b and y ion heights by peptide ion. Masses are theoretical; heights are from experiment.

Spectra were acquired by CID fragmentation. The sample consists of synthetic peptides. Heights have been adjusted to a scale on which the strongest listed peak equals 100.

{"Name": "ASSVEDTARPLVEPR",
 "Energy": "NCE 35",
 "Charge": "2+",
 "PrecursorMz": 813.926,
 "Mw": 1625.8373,
 "mzs": [246.108,272.172,345.177,401.214,459.220,469.283,500.283,519.806,564.288,577.320,589.246,613.367,678.344,690.294,691.375,710.420,734.891,761.331,778.407,866.521,917.432,937.558,1014.485,1038.605,1127.569,1153.632,1226.638,1282.675,1355.680,1381.743,1452.733],
 "intensities": [0.26,47.34,0.54,2.65,1.00,0.78,2.31,43.75,0.57,15.17,0.74,1.43,0.60,1.79,3.46,27.95,5.22,2.95,3.55,0.82,14.83,1.05,0.24,0.96,1.99,0.60,7.24,0.29,100.00,0.18,2.19],
 "assignment": ["b3+","y2+","b4+","y3+","b9++","y8++","y4+","y9++","b11++","y10++","b6+","y5+","b13++","b7+","y12++","y6+","y13++","b8+","y14++","y7+","b9+","y8+","b10+","y9+","b11+","y10+","b12+","y11+","b13+","y12+","b14+"]}

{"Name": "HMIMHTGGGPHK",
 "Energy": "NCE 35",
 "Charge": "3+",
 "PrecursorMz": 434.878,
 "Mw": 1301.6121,
 "mzs": [147.113,269.107,284.172,325.649,327.172,376.173,381.224,382.191,395.701,404.683,438.246,461.222,461.705,495.267,510.231,513.231,517.764,552.289,578.761,583.284,650.290,653.337,751.338,790.395,865.381,922.402,1019.455],
 "intensities": [9.71,25.20,0.95,49.93,26.46,63.82,2.83,8.94,12.04,10.85,1.03,5.28,8.06,12.01,38.55,26.93,34.64,35.33,100.00,56.79,14.87,32.71,1.41,2.14,0.11,1.46,1.87],
 "assignment": ["y1+","b2+","y2+","b5++","y7++","b6++","y3+","b3+","y8++","b7++","y4+","y9++","b9++","y5+","b10++","b4+","y10++","y6+","b11++","y11++","b5+","y7+","b6+","y8+","b8+","b9+","b10+"]}

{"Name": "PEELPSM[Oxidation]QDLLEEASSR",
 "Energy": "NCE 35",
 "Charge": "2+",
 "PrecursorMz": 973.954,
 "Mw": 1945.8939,
 "mzs": [349.183,356.145,420.220,469.229,510.254,549.263,566.282,574.283,647.801,653.314,678.305,691.317,739.843,791.389,796.385,800.349,860.907,904.473,925.428,928.408,1019.500,1043.435,1147.559,1156.519,1269.603,1294.594,1381.626,1398.646,1478.679,1527.688,1591.763,1598.725,1685.757,1720.806,1772.789,1849.848],
 "intensities": [2.56,11.79,4.71,18.25,0.14,7.81,1.56,0.36,0.65,0.94,11.51,0.82,23.52,9.07,12.71,2.10,2.01,10.09,0.65,1.88,6.38,5.73,8.35,2.94,4.37,2.22,6.76,4.14,100.00,4.22,7.54,2.33,0.69,1.61,0.48,0.05],
 "assignment": ["y3+","b3+","y4+","b4+","y9++","y5+","b5+","y10++","y11++","b6+","y6+","y12++","y13++","y7+","y14++","b7+","y15++","y8+","y16++","b8+","y9+","b9+","y10+","b10+","b11+","y11+","y12+","b12+","y13+","b13+","y14+","b14+","b15+","y15+","b16+","y16+"]}

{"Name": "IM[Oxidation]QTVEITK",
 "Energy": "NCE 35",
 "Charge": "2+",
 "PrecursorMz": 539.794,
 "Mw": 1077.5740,
 "mzs": [248.160,261.127,295.181,345.705,361.245,389.185,409.735,483.252,490.233,490.287,589.301,589.356,690.403,718.344,818.462,831.428,932.476,965.497],
 "intensities": [9.02,29.54,0.08,0.05,9.62,7.70,1.30,51.95,23.16,23.16,16.96,16.96,29.59,4.13,100.00,4.77,2.57,7.91],
 "assignment": ["y2+","b2+","y5++","y6++","y3+","b3+","y7++","y8++","b4+","y4+","b5+","y5+","y6+","b6+","y7+","b7+","b8+","y8+"]}

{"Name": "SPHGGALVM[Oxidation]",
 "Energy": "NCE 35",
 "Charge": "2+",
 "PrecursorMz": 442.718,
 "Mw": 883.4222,
 "mzs": [166.053,185.092,190.090,254.119,265.122,310.661,322.151,350.676,360.195,378.206,379.172,399.202,436.194,449.243,507.231,563.286,620.315,700.345,719.383],
 "intensities": [53.12,1.11,0.09,0.60,28.54,0.46,1.92,7.65,5.91,4.82,1.37,1.52,3.55,0.23,4.37,2.00,29.61,1.80,100.00],
 "assignment": ["y1+","b2+","b4++","b6++","y2+","b7++","b3+","y7++","b8++","y3+","b4+","y8++","b5+","y4+","b6+","y6+","b7+","y7+","b8+"]}

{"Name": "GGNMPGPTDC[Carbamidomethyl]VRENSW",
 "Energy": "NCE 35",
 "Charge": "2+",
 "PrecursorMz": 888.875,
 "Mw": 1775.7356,
 "mzs": [292.129,360.134,406.172,457.186,514.208,533.225,535.215,583.748,611.261,632.275,686.293,691.316,709.312,712.308,743.314,774.832,786.830,790.384,827.335,831.854,860.364,950.415,987.366,1065.442,1086.434,1166.490,1242.535,1263.542,1320.564,1371.578,1417.616,1485.621,1548.657,1572.653],
 "intensities": [0.84,3.39,0.45,1.50,2.06,0.88,0.67,1.02,1.71,1.20,3.82,12.23,100.00,4.32,9.88,18.42,19.07,3.01,5.63,4.21,4.43,6.02,0.87,4.88,4.95,0.58,4.47,7.36,5.85,3.67,27.69,1.67,0.12,0.29],
 "assignment": ["y2+","b4+","y3+","b5+","b6+","y8++","y4+","y9++","b7+","y10++","b13++","y5+","y12++","b8+","b14++","y13++","b15++","y6+","b9+","y14++","y15++","y7+","b10+","y8+","b11+","y9+","b12+","y10+","y11+","b13+","y12+","b14+","y13+","b15+"]}